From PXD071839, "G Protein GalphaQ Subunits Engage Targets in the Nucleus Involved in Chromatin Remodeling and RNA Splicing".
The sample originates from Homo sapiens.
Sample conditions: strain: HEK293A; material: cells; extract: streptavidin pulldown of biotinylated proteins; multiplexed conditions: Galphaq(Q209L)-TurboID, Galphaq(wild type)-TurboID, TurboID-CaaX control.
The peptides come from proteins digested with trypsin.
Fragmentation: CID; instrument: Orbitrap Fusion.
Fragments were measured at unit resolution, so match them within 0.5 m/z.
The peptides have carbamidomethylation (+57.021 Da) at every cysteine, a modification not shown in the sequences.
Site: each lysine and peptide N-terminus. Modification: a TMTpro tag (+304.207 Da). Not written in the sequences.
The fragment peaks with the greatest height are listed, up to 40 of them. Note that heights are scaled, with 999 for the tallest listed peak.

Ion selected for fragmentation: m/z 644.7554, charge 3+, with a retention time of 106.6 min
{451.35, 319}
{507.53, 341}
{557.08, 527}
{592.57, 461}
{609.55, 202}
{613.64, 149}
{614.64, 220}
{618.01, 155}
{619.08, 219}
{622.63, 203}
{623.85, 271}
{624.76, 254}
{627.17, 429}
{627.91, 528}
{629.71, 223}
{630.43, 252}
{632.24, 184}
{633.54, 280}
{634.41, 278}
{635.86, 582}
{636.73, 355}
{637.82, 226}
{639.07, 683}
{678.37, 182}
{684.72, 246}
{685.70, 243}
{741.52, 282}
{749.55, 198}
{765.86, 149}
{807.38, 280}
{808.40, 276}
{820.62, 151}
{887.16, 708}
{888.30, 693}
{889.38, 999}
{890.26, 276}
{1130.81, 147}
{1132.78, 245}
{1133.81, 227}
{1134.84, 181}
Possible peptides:
  KYLVAANLK - high, 99%
Mods: only the fixed ones
Molecular formula: C72[13C]21H157N15[15N]6O21
Intensity explained: 30%
Protein's organism: Homo sapiens
Stretches of unproven order: K1-L3, N7-L8
Assigned peaks:
p-H2O^3	639.07
b6^2	627.91
b4^2	557.08
b5^2	592.57
b3^2	507.53
y1	451.35
b8^2	741.52
b6-H2O^2	619.08
y4	749.55
y3	678.37
y5	820.62